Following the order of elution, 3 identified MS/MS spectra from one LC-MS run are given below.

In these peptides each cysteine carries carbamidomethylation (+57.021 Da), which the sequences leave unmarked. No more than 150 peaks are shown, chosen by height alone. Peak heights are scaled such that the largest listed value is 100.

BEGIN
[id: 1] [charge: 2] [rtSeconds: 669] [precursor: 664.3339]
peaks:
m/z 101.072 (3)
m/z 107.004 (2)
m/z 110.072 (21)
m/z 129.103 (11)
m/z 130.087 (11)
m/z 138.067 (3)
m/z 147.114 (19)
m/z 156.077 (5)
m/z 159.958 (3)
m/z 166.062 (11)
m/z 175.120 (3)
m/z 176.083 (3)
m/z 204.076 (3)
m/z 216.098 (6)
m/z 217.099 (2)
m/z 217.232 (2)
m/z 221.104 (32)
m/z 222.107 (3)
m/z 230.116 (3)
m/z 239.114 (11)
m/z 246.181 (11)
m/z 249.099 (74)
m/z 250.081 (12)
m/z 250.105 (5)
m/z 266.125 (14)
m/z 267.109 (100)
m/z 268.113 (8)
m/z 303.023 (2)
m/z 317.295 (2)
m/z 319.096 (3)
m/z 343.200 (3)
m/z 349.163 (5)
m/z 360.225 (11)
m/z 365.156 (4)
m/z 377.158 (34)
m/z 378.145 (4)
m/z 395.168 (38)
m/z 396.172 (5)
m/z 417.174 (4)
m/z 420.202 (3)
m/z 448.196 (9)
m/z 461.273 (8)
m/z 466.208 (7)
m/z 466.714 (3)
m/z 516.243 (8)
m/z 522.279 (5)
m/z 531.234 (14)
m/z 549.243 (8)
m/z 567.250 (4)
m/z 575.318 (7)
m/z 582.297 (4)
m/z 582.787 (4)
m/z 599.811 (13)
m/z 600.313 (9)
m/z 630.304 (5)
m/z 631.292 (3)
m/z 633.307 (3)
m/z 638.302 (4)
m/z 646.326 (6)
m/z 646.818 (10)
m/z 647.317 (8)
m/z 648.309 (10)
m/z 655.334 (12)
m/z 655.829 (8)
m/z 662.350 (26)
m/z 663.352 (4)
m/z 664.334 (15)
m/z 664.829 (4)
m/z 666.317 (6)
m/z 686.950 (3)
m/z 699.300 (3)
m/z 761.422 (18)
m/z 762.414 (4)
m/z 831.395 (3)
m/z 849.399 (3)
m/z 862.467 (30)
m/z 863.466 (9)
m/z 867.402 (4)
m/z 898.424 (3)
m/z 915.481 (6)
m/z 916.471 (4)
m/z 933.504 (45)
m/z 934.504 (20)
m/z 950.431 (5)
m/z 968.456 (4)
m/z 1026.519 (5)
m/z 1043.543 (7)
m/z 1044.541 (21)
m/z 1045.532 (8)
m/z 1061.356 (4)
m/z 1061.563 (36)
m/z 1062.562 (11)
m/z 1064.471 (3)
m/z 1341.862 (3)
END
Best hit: EHQATVSNTNVK, very strong
Theoretical neutral mass: 1326.6528 Da
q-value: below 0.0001
Protein's organism: Gibberella zeae
Peaks accounted for:
- b2, 267.109
- b2-18, 249.099
- y9, 933.504
- b3, 395.168
- y10, 1061.563
- b3-18, 377.158
- y8, 862.467
- y6, 662.350
- Imm-H, 110.072
- y10-17, 1044.541
- y9 13C, 934.504
- y1, 147.114
- y7, 761.422
- p(2+), 664.334
- int HQ, 266.125
- y11(2+), 599.811
- p-18(2+), 655.334
- y10 13C, 1062.562
- y2, 246.181
- y1-18, 129.103
- y1-17, 130.087
- a2, 239.114
- y3, 360.225
- b6-18, 648.309
- y8 13C, 863.466
- b4-18, 448.196
- y11(2+) 13C, 600.313
- b5-18, 549.243
- y4, 461.273
- b2 13C, 268.113
- y10-18, 1043.543
- b4, 466.208
- y5, 575.318
- y9-18, 915.481
- int NT, 216.098
- b6, 666.317
- y10-18(2+), 522.279
- b2-18 13C, 250.105
- b9-18, 950.431
- b3 13C, 396.172
- y9-17, 916.471
- y6 13C, 663.352
- b5, 567.250
- int SNTN, 417.174
- b9, 968.456
- b8, 867.402
- b3-17, 378.145
- y3-17, 343.200
- Imm-Q, 101.072
- b8-18, 849.399
- b10-18, 1064.471

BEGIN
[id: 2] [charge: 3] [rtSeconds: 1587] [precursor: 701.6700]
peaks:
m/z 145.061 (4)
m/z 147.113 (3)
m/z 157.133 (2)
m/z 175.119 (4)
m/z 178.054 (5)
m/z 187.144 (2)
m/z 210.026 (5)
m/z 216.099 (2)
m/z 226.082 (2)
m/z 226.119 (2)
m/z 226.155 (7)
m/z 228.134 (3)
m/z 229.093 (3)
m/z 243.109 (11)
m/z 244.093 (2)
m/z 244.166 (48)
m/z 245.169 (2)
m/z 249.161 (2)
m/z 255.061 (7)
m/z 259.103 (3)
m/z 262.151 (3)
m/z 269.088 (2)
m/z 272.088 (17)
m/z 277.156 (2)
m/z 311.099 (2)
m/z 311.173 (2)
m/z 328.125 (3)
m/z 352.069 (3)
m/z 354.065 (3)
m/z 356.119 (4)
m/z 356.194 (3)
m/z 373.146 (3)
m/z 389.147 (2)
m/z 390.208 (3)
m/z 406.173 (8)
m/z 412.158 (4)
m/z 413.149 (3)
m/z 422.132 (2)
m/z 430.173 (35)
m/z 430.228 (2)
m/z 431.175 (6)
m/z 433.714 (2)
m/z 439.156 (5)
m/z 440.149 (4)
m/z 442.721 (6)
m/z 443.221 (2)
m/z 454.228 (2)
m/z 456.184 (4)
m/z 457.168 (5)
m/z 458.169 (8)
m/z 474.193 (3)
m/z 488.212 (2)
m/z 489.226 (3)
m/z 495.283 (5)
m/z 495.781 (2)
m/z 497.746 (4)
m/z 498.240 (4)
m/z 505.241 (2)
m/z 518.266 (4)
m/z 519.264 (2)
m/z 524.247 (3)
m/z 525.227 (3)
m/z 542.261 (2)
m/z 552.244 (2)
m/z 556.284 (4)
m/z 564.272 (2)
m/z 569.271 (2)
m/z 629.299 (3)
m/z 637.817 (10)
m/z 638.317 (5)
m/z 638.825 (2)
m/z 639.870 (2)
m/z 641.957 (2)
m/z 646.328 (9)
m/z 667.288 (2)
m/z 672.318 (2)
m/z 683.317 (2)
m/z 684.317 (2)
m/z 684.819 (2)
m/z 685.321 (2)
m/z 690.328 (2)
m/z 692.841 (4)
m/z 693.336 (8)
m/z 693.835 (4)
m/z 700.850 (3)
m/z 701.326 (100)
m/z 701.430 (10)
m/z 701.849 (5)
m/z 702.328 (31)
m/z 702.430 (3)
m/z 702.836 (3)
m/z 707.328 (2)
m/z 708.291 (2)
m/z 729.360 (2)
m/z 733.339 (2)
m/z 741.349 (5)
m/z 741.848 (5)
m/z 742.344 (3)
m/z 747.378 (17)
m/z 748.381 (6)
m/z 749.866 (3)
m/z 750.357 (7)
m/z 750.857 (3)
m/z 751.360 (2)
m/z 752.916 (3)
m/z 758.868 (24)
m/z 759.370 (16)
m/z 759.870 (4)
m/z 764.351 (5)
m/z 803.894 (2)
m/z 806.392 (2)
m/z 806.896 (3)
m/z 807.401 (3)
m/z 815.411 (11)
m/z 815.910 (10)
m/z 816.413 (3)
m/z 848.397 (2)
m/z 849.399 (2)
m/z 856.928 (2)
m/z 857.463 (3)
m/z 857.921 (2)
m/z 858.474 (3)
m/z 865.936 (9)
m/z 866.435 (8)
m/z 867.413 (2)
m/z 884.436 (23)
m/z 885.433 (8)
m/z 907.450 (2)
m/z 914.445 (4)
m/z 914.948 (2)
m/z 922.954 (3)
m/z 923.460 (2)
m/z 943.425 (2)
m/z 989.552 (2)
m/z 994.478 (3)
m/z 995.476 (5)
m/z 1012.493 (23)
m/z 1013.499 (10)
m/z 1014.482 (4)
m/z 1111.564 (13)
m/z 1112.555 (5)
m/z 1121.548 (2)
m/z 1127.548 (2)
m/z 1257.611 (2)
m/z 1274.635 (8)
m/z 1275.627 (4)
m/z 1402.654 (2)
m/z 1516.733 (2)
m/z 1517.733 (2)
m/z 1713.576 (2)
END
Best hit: SGNNTINQYVQHTQQQSR, very strong
Theoretical neutral mass: 2101.9889 Da
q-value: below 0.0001
Peaks accounted for:
- y12(2+), 758.868
- y8, 1012.493
- y7, 884.436
- y6, 747.378
- y12(2+) 13C, 759.370
- y9, 1111.564
- int NQ, 243.109
- y13(2+), 815.411
- y13(2+) 13C, 815.910
- y8 13C, 1013.499
- y10(2+), 637.817
- y14(2+), 865.936
- y5, 646.328
- y11-17(2+), 693.336
- y10, 1274.635
- y14(2+) 13C, 866.435
- int NQY, 406.173
- y7 13C, 885.433
- y12-17(2+), 750.357
- y7(2+), 442.721
- y6 13C, 748.381
- y10(2+) 13C, 638.317
- b5-17, 457.168
- y8-17, 995.476
- y4, 518.266
- b2, 145.061
- y8-18(2+), 497.746
- b5-18, 456.184
- y9(2+), 556.284
- y8-17(2+), 498.240
- y11-17(2+) 13C, 693.835
- y11-18(2+), 692.841
- y15-17(2+), 914.445
- y12(2+) 13C2, 759.870
- b4-17, 356.119
- y1, 175.119
- y15(2+), 922.954
- y2, 262.151
- int INQ, 356.194
- y5-17, 629.299
- int IN, 228.134
- int NN, 229.093
- b4, 373.146
- y13-17(2+), 806.896
- y12-17(2+) 13C, 750.857
- y13(2+) 13C2, 816.413
- y13-17(2+) 13C, 807.401
- y8-18, 994.478
- y12-18(2+), 749.866
- b5, 474.193
- b3, 259.103
- y3, 390.208
- y6-18, 729.360
- int NT, 216.099
- b7-18, 683.317
- b6-18, 569.271
- y7-18(2+), 433.714
- b15-18(2+), 848.397
- y7-17, 867.413
- y7(2+) 13C, 443.221
- y15-17(2+) 13C, 914.948
- y15(2+) 13C, 923.460
- y12-17(2+) 13C2, 751.360
- y14-18(2+), 856.928
- y12 13C, 1517.733
- y12, 1516.733
- int NQYV, 505.241
- y10-17, 1257.611

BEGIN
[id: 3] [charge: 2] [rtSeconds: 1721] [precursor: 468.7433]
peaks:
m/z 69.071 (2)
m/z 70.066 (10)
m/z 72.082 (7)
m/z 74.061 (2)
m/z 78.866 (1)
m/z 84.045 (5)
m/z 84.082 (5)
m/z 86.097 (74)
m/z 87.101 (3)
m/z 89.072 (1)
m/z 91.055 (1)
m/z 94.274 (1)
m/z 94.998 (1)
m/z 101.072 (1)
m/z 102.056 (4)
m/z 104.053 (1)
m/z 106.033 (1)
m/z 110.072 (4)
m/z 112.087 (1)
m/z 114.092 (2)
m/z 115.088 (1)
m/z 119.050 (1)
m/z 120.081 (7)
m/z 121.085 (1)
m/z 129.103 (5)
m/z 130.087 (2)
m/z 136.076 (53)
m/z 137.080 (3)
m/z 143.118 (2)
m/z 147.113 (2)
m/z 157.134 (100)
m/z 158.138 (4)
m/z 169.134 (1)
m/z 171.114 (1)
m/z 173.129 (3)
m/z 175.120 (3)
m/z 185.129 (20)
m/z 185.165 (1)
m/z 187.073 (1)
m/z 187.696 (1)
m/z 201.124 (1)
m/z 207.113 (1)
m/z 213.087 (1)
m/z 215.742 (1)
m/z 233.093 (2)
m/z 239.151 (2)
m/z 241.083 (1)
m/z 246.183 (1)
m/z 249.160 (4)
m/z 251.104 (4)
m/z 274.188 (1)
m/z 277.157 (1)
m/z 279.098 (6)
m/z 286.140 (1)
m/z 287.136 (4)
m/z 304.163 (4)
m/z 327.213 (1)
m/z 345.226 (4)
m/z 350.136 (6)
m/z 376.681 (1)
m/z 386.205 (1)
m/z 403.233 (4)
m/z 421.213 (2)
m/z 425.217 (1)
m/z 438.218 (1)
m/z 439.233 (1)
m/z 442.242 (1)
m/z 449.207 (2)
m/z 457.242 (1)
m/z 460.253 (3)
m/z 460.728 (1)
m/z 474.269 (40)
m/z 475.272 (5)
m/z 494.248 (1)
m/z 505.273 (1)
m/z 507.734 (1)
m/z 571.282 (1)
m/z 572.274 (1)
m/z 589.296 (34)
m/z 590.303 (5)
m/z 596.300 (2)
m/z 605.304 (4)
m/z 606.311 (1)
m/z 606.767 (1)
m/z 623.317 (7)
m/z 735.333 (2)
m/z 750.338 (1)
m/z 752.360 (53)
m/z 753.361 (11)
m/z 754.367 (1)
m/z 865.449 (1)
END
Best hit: AIYDAVRE, very strong
Theoretical neutral mass: 935.4712 Da
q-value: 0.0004
Protein's organism: Gibberella zeae
Peaks accounted for:
- a2, 157.134
- Imm-L/I, 86.097
- y6, 752.360
- Imm-Y, 136.076
- y4, 474.269
- y5, 589.296
- b2, 185.129
- y6 13C, 753.361
- Imm-V, 72.082
- int YD, 279.098
- int YDA, 350.136
- Imm-E-18, 84.045
- y5 13C, 590.303
- y4 13C, 475.272
- y2-17, 287.136
- int IY-28, 249.160
- int YD-28, 251.104
- a2 13C, 158.138
- y3, 403.233
- y2, 304.163
- Imm-E, 102.056
- Imm-L/I 13C, 87.101
- Imm-Y 13C, 137.080
- int AV-28, 143.118
- int YDAV, 449.207
- y6-17, 735.333
- y3-17, 386.205
- y5-17, 572.274
- int DAVR, 442.242
- Imm-R-17, 112.087
- y5-18, 571.282
- int AV, 171.114
- int IY, 277.157
- int DAV, 286.140
- y6 13C2, 754.367
- int AVR, 327.213
- y6(2+), 376.681
- y7, 865.449
- y4-17, 457.242
- int DA, 187.073

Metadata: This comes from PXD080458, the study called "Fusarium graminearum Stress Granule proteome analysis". The sample is from Fusarium graminearum. The study characterises heat shock-induced stress granule-like structures in the wheat pathogen Fusarium graminearum, using purification followed by RNA-seq and proteomics. Proteins in the stress granule-enriched fraction were compared with whole-cell lysate under heat shock to find putative stress granule components, such as the mRNA export factor FgYra1. Recorded for this sample: extract: stress granule-enriched fraction. The digest was prepared with trypsin. The instrument in this experiment was Q Exactive.